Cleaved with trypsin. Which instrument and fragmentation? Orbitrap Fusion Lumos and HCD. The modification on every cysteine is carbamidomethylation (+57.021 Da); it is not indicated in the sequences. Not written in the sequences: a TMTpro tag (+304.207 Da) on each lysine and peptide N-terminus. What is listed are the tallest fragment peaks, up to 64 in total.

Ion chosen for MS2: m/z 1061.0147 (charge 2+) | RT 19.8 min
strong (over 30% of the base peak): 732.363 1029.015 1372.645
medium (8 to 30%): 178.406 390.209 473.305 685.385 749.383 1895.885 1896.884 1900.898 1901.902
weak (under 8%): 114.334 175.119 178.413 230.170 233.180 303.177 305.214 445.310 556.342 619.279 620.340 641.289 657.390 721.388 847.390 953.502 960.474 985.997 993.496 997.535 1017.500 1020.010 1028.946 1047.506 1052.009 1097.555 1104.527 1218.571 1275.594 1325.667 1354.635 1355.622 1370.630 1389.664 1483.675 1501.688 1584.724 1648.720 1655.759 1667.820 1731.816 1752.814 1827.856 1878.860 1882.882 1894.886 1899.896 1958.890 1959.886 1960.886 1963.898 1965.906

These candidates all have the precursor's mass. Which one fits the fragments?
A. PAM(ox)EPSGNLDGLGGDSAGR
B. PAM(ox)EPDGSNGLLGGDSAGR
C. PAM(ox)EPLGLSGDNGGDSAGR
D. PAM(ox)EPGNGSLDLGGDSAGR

It's D: PAM(ox)EPGNGSLDLGGDSAGR. b and y ions matched to peaks: 16 for A, 14 for B, 12 for C and 20 for D.

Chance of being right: 99%
Identified fragments:
y(1)	175.119
y(3)	303.177
y(4)	390.209
y(7)	619.279
y(8)	732.363
y(9)	847.390
y(10)	960.474
y(11)	1047.506
y(12)	1104.527
y(13)	1218.571
y(14)	1275.594
y(15)	1372.645
y(16)	1501.688
y(17)	1648.720
b(2)	473.305
b(3)	620.340
b(4)	749.383
b(7)	1017.500
b(11)	1389.664
b(15)	1731.816
y(15)-H2O	1354.635
y(15)-NH3	1355.622
y(16)-H2O	1483.675
y(17)-CH4SO	1584.724
y(18)-CH4SO	1655.759
b(3)-CH4SO	556.342
b(4)-CH4SO	685.385
b(7)-CH4SO	953.502
b(9)-CH4SO	1097.555
b(11)-CH4SO	1325.667
b(15)-CH4SO	1667.820
a(2)	445.310
a(4)	721.388
precursor-CH4SO^2+	1029.015
precursor-H2O^2+	1052.009
tag ion	305.214